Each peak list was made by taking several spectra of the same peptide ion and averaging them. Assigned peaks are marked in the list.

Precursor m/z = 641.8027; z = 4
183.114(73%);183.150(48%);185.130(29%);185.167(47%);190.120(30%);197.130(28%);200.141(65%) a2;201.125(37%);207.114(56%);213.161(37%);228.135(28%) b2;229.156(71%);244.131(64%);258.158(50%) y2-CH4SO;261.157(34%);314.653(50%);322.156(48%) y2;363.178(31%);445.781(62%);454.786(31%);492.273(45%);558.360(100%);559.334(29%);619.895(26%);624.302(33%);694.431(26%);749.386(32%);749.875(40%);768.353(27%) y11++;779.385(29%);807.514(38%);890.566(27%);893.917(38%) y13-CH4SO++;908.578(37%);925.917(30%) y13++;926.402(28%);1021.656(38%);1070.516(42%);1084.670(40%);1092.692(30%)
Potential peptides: {"QVSTNLAWEHNRFPWNFDM(ox)R": "60%"}

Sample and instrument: This one is from Escherichia coli. Fragmentation mode: HCD.